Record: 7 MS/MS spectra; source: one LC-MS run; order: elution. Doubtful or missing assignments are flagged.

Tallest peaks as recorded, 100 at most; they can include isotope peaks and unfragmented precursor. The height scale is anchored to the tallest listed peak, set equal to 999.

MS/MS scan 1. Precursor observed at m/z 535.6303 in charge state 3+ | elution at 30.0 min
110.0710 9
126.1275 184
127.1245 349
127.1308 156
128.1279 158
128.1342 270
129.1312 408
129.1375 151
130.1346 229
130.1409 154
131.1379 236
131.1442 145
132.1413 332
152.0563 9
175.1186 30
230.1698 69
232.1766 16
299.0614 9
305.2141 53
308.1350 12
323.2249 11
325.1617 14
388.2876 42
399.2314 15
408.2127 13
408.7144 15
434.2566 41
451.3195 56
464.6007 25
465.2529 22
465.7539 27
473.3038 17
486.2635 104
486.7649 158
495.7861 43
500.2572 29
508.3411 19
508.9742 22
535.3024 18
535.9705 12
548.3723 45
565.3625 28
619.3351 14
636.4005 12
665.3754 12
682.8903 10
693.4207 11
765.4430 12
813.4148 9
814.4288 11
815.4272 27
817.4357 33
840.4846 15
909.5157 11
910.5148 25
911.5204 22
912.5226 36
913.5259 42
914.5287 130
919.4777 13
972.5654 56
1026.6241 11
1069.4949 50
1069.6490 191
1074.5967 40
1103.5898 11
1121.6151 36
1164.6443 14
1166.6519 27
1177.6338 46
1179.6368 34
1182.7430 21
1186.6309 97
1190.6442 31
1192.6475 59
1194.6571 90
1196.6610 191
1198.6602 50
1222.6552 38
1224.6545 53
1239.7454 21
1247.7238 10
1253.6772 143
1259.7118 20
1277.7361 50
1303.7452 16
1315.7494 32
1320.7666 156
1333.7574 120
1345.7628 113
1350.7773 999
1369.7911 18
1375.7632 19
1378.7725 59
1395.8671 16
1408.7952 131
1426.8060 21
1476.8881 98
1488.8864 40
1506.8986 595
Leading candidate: (ac)-S(ph)GRGK(tmtpro)QGGK(tmtpro), 0.90
Observed mass: 1603.869 Da
Matched peaks: 126.1275 [reporter]; 127.1245 [reporter]; 127.1308 [reporter]; 128.1279 [reporter]; 128.1342 [reporter]; 129.1312 [reporter]; 129.1375 [reporter]; 130.1346 [reporter]; 130.1409 [reporter]; 131.1379 [reporter]; 131.1442 [reporter]; 132.1413 [reporter]; 305.2141 [cleaved tag]; 325.1617 [b3-H3PO4]; 451.3195 [y1]; 508.3411 [y2]; 565.3625 [y3]; 693.4207 [y4]; 1182.7430 [y6]; 1395.8671 [y8]

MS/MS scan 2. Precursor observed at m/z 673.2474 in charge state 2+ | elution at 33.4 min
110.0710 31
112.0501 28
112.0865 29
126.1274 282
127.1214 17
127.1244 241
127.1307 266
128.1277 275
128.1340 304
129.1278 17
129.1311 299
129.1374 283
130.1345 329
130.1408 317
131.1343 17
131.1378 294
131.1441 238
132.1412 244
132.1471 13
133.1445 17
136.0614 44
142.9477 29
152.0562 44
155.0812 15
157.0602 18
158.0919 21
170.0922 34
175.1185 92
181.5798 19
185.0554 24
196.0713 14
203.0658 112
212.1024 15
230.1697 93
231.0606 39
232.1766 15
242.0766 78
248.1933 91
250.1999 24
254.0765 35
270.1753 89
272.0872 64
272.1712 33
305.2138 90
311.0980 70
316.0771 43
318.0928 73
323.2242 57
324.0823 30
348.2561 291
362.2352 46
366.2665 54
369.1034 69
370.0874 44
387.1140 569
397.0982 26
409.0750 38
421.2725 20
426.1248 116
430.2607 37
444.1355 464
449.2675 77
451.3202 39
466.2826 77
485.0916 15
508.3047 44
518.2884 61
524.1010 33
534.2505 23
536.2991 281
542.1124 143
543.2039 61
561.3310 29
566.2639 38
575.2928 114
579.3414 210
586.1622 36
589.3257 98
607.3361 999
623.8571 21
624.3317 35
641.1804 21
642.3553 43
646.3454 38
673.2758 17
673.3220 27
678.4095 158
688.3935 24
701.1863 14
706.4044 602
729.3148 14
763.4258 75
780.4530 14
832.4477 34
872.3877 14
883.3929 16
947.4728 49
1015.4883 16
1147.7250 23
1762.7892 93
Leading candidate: (tmtpro)-GSSAVGS(ph)DS(ph)D, 0.99
Source protein: Integrator complex subunit 3 (Ints3, Q7TPD0); Observed mass: 1344.480 Da
Matched peaks: 126.1274 [reporter]; 127.1214 [reporter]; 127.1244 [reporter]; 127.1307 [reporter]; 128.1277 [reporter]; 128.1340 [reporter]; 129.1278 [reporter]; 129.1311 [reporter]; 129.1374 [reporter]; 130.1345 [reporter]; 130.1408 [reporter]; 131.1343 [reporter]; 131.1378 [reporter]; 131.1441 [reporter]; 132.1412 [reporter]; 132.1471 [reporter]; 133.1445 [reporter]; 203.0658 [y2-H3PO4]; 305.2138 [cleaved tag]; 318.0928 [y3-H3PO4]; 362.2352 [b1]; 421.2725 [a2]; 449.2675 [b2]; 485.0916 [y4-H3PO4]; 508.3047 [a3]; 518.2884 [b3-H2O]; 536.2991 [b3]; 542.1124 [y5-H3PO4]; 579.3414 [a4]; 589.3257 [b4-H2O]; 607.3361 [b4]; 641.1804 [y6-H3PO4]; 678.4095 [a5]; 688.3935 [b5-H2O]; 706.4044 [b5]; 763.4258 [b6]; 832.4477 [b7-H3PO4]; 947.4728 [b8-H3PO4]

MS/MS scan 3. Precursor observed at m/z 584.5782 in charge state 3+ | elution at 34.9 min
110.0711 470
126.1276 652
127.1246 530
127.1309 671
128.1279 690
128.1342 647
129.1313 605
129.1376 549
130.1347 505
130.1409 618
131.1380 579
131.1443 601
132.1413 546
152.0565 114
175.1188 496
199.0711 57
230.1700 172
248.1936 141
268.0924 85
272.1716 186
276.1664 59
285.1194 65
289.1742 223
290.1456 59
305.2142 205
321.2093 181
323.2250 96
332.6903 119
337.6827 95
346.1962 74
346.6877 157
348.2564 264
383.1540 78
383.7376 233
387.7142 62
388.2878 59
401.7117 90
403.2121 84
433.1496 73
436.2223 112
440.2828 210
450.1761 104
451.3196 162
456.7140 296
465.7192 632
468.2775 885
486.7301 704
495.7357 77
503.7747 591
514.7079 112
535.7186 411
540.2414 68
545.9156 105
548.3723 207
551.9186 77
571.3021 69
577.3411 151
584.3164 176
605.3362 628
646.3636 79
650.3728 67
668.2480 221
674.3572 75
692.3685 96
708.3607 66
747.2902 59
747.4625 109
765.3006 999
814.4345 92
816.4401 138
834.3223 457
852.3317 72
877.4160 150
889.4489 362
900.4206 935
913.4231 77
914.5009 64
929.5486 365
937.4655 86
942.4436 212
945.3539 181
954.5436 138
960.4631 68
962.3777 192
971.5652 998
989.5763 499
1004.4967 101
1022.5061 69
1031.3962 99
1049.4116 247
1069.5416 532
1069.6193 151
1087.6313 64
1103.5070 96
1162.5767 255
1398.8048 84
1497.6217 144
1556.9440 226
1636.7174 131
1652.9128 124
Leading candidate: (tmtpro)-YHSQS(ph)PSMC(cam)DR, 0.95
Source protein: Forkhead box protein F1 (Foxf1, Q61080); Observed mass: 1750.713 Da
Matched peaks: 110.0711 [imm H]; 126.1276 [reporter]; 127.1246 [reporter]; 127.1309 [reporter]; 128.1279 [reporter]; 128.1342 [reporter]; 129.1313 [reporter]; 129.1376 [reporter]; 130.1347 [reporter]; 130.1409 [reporter]; 131.1380 [reporter]; 131.1443 [reporter]; 132.1413 [reporter]; 175.1188 [y1]; 290.1456 [y2]; 305.2142 [cleaved tag]; 337.6827 [b3-H2O++]; 346.6877 [b3++]; 383.1540 [y6++]; 401.7117 [b4-H2O++]; 433.1496 [y3-NH3]; 440.2828 [a1]; 450.1761 [y3]; 468.2775 [b1]; 551.9186 [precursor-H3PO4+++]; 577.3411 [a2]; 605.3362 [b2]; 668.2480 [y5]; 674.3572 [b3-H2O]; 692.3685 [b3]; 747.2902 [y6-H2O]; 765.3006 [y6]; 834.3223 [y7-H3PO4]; 889.4489 [b5-H3PO4]; 962.3777 [y8-H3PO4]; 1049.4116 [y9-H3PO4]

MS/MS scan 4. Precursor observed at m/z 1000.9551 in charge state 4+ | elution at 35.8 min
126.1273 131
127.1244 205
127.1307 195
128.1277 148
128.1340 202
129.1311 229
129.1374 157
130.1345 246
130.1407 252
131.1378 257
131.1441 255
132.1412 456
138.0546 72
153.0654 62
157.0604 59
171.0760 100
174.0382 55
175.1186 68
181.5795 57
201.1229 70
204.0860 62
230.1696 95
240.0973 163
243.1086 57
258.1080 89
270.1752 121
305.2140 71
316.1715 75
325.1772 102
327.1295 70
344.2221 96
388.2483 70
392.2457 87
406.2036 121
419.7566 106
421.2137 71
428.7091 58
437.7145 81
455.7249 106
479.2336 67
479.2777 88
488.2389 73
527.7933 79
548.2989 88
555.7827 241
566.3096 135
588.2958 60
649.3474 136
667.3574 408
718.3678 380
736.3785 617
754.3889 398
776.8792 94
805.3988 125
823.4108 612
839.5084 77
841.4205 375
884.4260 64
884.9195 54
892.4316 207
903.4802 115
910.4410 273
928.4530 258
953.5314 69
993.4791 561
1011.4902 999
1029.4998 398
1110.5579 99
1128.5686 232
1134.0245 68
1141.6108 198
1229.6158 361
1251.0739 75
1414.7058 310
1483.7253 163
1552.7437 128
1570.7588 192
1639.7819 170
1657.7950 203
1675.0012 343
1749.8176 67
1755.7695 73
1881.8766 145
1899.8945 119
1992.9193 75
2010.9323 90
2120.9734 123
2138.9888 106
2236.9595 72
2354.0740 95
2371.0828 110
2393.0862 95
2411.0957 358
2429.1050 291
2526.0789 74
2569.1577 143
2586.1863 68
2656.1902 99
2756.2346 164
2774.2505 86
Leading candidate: (tmtpro)-SSSTSSSTVTSSAGSEQQNQSSS(ph)GSESTDK(tmtpro)GSSR, 0.90
Source protein: RING1 and YY1-binding protein (Rybp, Q8CCI5); Observed mass: 3999.791 Da
Matched peaks: 126.1273 [reporter]; 127.1244 [reporter]; 127.1307 [reporter]; 128.1277 [reporter]; 128.1340 [reporter]; 129.1311 [reporter]; 129.1374 [reporter]; 130.1345 [reporter]; 130.1407 [reporter]; 131.1378 [reporter]; 131.1441 [reporter]; 132.1412 [reporter]; 175.1186 [y1]; 201.1229 [int. TV]; 240.0973 [int. EQ-H2O]; 243.1086 [int. QN]; 258.1080 [int. EQ]; 305.2140 [cleaved tag]; 392.2457 [b1]; 406.2036 [y4]; 419.7566 [y5++]; 479.2777 [b2]; 527.7933 [y7++]; 548.2989 [b3-H2O]; 566.3096 [b3]; 649.3474 [b4-H2O]; 667.3574 [b4]; 736.3785 [b5-H2O]; 754.3889 [b5]; 823.4108 [b6-H2O]; 841.4205 [b6]; 910.4410 [b7-H2O]; 928.4530 [b7]; 953.5314 [y6]; 1011.4902 [b8-H2O]; 1029.4998 [b8]; 1110.5579 [b9-H2O]; 1128.5686 [b9]; 1141.6108 [y8]; 1229.6158 [b10]; 1414.7058 [y11]; 1483.7253 [y12-H3PO4]; 1570.7588 [y13-H3PO4]; 1657.7950 [y14-H3PO4]; 1755.7695 [y14]; 1899.8945 [y16-H3PO4]; 2236.9595 [y18-NH3]; 2429.1050 [y21-H3PO4]

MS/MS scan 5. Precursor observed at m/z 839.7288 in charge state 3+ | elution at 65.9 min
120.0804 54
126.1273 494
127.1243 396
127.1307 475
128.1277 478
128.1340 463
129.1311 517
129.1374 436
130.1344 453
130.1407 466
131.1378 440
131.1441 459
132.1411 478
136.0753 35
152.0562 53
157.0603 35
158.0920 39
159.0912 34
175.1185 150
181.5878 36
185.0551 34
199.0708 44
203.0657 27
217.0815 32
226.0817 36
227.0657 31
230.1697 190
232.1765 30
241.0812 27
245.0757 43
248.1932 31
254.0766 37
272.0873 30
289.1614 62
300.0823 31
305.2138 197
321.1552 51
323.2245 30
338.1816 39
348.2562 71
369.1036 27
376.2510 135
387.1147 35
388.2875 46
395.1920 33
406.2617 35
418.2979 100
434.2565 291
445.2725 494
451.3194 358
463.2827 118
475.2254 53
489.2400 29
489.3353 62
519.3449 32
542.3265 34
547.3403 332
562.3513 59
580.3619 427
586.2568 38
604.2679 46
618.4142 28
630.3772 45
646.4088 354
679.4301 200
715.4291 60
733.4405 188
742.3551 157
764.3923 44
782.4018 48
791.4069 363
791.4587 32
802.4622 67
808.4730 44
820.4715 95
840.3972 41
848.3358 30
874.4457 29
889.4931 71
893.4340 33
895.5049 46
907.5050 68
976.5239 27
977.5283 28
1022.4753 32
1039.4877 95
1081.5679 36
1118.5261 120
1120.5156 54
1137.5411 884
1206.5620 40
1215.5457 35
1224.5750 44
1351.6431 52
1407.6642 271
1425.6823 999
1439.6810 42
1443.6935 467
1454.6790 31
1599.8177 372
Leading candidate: (tmtpro)-ELVSSSSSGSDS(ph)DSEVEK(tmtpro), 0.50; else (tmtpro)-ELVSSSSSGS(ph)DSDSEVEK(tmtpro), 0.40; else (tmtpro)-ELVSSSSS(ph)GSDSDSEVEK(tmtpro), 0.05; else (tmtpro)-ELVSSSS(ph)SGSDSDSEVEK(tmtpro), 0.05
The site of the modification is ambiguous.
Source protein: Activated RNA polymerase II transcriptional coactivator p15 (Sub1, P11031); Observed mass: 2516.165 Da
Matched peaks (top candidate): 126.1273 [reporter]; 127.1243 [reporter]; 127.1307 [reporter]; 128.1277 [reporter]; 128.1340 [reporter]; 129.1311 [reporter]; 129.1374 [reporter]; 130.1344 [reporter]; 130.1407 [reporter]; 131.1378 [reporter]; 131.1441 [reporter]; 132.1411 [reporter]; 305.2138 [cleaved tag]; 406.2617 [a1]; 434.2565 [b1]; 451.3194 [y1]; 519.3449 [a2]; 547.3403 [b2]; 562.3513 [y2-H2O]; 580.3619 [y2]; 618.4142 [a3]; 646.4088 [b3]; 679.4301 [y3]; 715.4291 [b4-H2O]; 733.4405 [b4]; 802.4622 [b5-H2O]; 808.4730 [y4]; 820.4715 [b5]; 889.4931 [b6-H2O]; 895.5049 [y5]; 907.5050 [b6]; 976.5239 [b7-H2O]; 977.5283 [b7-H2O M+1]; 1081.5679 [b8]

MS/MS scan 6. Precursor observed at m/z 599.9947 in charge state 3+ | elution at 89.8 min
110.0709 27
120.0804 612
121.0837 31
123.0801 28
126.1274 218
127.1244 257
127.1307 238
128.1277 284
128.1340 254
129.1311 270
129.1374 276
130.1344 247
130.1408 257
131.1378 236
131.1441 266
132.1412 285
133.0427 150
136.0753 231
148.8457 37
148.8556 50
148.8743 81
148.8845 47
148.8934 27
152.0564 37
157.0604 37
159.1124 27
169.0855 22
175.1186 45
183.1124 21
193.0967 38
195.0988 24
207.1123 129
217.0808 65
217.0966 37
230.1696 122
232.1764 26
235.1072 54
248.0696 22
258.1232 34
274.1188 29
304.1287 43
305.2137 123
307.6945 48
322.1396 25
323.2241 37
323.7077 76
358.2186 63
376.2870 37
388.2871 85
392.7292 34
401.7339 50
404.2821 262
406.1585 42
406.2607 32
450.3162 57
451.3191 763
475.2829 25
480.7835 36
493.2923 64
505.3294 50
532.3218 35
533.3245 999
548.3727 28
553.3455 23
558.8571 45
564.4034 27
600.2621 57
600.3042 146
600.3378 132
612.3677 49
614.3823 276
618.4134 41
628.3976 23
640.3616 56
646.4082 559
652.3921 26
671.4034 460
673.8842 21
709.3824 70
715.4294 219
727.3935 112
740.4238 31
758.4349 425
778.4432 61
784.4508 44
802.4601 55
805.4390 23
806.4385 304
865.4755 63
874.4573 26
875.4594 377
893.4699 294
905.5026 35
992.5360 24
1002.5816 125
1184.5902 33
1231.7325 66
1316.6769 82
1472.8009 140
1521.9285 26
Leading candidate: (tmtpro)-VELC(cam)SFSGYK(tmtpro), 0.99
Source protein: Large ribosomal subunit protein eL24 (Rpl24, Q8BP67); Observed mass: 1796.962 Da
Matched peaks: 120.0804 [imm F]; 121.0837 [imm F M+1]; 126.1274 [reporter]; 127.1244 [reporter]; 127.1307 [reporter]; 128.1277 [reporter]; 128.1340 [reporter]; 129.1311 [reporter]; 129.1374 [reporter]; 130.1344 [reporter]; 130.1408 [reporter]; 131.1378 [reporter]; 131.1441 [reporter]; 132.1412 [reporter]; 133.0427 [imm C(cam)]; 136.0753 [imm Y]; 207.1123 [int. SF-CO]; 217.0966 [int. SF-H2O]; 235.1072 [int. SF]; 248.0696 [int. C(cam)S]; 304.1287 [int. SFS-H2O]; 305.2137 [cleaved tag]; 307.6945 [y2++]; 322.1396 [int. SFS]; 376.2870 [a1]; 404.2821 [b1]; 451.3191 [y1]; 505.3294 [a2]; 533.3245 [b2]; 614.3823 [y2]; 618.4134 [a3]; 628.3976 [b3-H2O]; 646.4082 [b3]; 671.4034 [y3]; 740.4238 [y4-H2O]; 758.4349 [y4]; 778.4432 [a4]; 806.4385 [b4]; 865.4755 [a5]; 875.4594 [b5-H2O]; 893.4699 [b5]; 905.5026 [y5]; 992.5360 [y6]; 1184.5902 [b8]

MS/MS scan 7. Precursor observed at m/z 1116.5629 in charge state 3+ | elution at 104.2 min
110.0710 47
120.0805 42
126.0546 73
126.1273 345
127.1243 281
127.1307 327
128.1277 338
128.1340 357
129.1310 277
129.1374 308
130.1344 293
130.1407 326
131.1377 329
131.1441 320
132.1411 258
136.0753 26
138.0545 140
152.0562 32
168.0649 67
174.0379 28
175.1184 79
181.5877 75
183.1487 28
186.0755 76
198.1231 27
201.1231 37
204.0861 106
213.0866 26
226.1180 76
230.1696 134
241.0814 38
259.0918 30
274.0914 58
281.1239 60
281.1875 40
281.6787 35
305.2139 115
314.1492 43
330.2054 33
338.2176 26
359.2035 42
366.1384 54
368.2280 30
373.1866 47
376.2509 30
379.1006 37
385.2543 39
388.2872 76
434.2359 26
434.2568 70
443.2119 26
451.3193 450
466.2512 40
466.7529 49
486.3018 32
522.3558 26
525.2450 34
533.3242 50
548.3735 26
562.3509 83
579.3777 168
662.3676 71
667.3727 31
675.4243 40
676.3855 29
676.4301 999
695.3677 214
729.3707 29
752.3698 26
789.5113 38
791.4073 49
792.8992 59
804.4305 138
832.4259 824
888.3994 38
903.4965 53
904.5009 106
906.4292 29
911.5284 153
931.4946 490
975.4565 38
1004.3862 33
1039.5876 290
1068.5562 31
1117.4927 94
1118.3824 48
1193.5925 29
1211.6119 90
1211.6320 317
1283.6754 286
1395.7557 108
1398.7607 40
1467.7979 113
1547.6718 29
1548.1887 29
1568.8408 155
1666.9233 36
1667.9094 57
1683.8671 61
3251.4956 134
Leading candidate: (tmtpro)-FGGEHVPNS(ph)PFQVTALAGDQPTVQTPLR, 0.85
Source protein: Filamin-A (Flna, Q8BTM8); Observed mass: 3346.667 Da
Matched peaks: 110.0710 [imm H]; 120.0805 [imm F]; 126.1273 [reporter]; 127.1243 [reporter]; 127.1307 [reporter]; 128.1277 [reporter]; 128.1340 [reporter]; 129.1310 [reporter]; 129.1374 [reporter]; 130.1344 [reporter]; 130.1407 [reporter]; 131.1377 [reporter]; 131.1441 [reporter]; 132.1411 [reporter]; 175.1184 [y1]; 305.2139 [cleaved tag]; 368.2280 [y3-NH3]; 373.1866 [int. PFQ]; 379.1006 [int. PNS(ph)]; 385.2543 [y3]; 466.2512 [b6++]; 486.3018 [y4]; 667.3727 [a4]; 695.3677 [b4]; 804.4305 [a5]; 832.4259 [b5]; 903.4965 [a6]; 911.5284 [y8]; 931.4946 [b6]; 1039.5876 [y9]; 1211.6119 [b9-H3PO4]; 1211.6320 [y11]; 1395.7557 [y13]; 1666.9233 [y16]

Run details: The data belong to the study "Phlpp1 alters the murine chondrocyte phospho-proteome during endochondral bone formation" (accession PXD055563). The specimen is from Mus musculus. Sample details: material: chondrocytes; extract: phosphopeptide enriched (Fe-NTA); fraction: 12. Proteins were subjected to digestion with trypsin. Instrument of acquisition: Orbitrap Fusion Lumos.